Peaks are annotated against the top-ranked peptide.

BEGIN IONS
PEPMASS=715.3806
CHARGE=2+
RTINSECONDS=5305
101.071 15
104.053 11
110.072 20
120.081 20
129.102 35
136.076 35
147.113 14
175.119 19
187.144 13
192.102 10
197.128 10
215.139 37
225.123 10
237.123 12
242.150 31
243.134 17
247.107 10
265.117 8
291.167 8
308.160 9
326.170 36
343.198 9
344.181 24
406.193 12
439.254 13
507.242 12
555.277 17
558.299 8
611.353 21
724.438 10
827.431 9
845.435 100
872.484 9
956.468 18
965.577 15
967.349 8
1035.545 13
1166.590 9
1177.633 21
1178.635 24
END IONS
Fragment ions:
147.113,y(1) +K
291.167,y(3) +SG
406.193,y(4) +N(deam)
507.242,y(5) +T
845.435,y(9)
243.134,b(2) +EL
344.181,b(3) +T
129.102,y(1)-18
827.431,y(9)-18
956.468,y(10)-17
225.123,b(2)-18
326.170,b(3)-18
439.254,b(4)-18
215.139,a(2)
242.150,LQ internal
343.198,TLQ internal
555.277,PGALTN(deam) internal
101.071,immonium Q
Candidates, best first:
  ELTLQPGALTN(deam)SGK (prob. 99%)
PTMs: deamidation on N11
Theoretical neutral mass: 1428.7460 Da
Share of listed intensity explained: 57%
Bond coverage: 7 of 13
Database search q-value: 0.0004
Protein's organism: Homo sapiens
Precursor neutral mass: 1428.747 Da

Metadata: The study's record names Homo sapiens and Mus musculus. Proteins were proteolysed with trypsin. The mass spectrometer used for acquisition was Q Exactive.